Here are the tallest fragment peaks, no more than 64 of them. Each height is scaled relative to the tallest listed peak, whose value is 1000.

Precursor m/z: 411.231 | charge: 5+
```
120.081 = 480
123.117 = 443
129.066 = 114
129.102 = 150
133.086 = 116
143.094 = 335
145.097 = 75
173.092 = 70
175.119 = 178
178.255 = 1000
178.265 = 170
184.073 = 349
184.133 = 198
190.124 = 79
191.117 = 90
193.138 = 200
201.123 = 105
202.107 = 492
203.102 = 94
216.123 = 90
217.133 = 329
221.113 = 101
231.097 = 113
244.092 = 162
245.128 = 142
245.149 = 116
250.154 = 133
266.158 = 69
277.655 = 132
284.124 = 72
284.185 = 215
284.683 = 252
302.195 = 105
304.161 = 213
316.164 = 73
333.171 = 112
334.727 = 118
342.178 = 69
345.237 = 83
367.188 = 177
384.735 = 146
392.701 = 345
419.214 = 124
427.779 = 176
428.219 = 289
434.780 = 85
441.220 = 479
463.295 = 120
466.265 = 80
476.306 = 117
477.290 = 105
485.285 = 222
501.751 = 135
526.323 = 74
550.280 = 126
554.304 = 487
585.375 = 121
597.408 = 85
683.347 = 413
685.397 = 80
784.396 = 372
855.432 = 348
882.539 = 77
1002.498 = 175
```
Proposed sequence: AGDLQKKLVPFATELHER, 0.99
Modified residues: none | Matched intensity: 49% | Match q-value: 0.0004 | From protein: Apolipoprotein A-IV (APOA4, P06727) | Organism: Homo sapiens | Measured neutral mass: 2051.119 Da
Peak labels:
```
120.081 = 480 immonium F
123.117 = 443 unknown
129.066 = 114 b(2)
129.102 = 150 unknown
133.086 = 116 unknown
143.094 = 335 unknown
145.097 = 75 int AT-CO
173.092 = 70 int AT
175.119 = 178 y(1)
178.255 = 1000 unknown
178.265 = 170 unknown
184.073 = 349 unknown
184.133 = 198 unknown
190.124 = 79 unknown
191.117 = 90 unknown
193.138 = 200 unknown
201.123 = 105 unknown
202.107 = 492 unknown
203.102 = 94 int TE-CO
216.123 = 90 unknown
217.133 = 329 int PF-CO
221.113 = 101 y(3)++
231.097 = 113 int TE
244.092 = 162 b(3)
245.128 = 142 int PF
245.149 = 116 unknown
250.154 = 133 unknown
266.158 = 69 unknown
277.655 = 132 y(4)++
284.124 = 72 unknown
284.185 = 215 unknown
284.683 = 252 unknown
302.195 = 105 unknown
304.161 = 213 y(2)
316.164 = 73 int PFA
333.171 = 112 y(5)-H2O++
334.727 = 118 unknown
342.178 = 69 y(5)++
345.237 = 83 unknown
367.188 = 177 y(9)+++
384.735 = 146 unknown
392.701 = 345 y(6)++
419.214 = 124 y(7)-H2O++
427.779 = 176 unknown
428.219 = 289 y(7)++
434.780 = 85 unknown
441.220 = 479 y(3)
463.295 = 120 unknown
466.265 = 80 unknown
476.306 = 117 unknown
477.290 = 105 b(9)++
485.285 = 222 unknown
501.751 = 135 y(8)++
526.323 = 74 unknown
550.280 = 126 y(9)++
554.304 = 487 y(4)
585.375 = 121 unknown
597.408 = 85 unknown
683.347 = 413 y(5)
685.397 = 80 b(13)++
784.396 = 372 y(6)
855.432 = 348 y(7)
882.539 = 77 unknown
1002.498 = 175 y(8)
```

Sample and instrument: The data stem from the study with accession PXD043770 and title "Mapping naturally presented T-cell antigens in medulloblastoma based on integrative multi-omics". In terms of species, the sample is from Homo sapiens. Sample conditions: material: brain tumor tissue; clinical group: medulloblastoma; extract: HLA class II immunoprecipitation (Tü39 and L243). Protease treatment was omitted before the peptides were measured. Data were collected with HCD fragmentation on Orbitrap Fusion Lumos.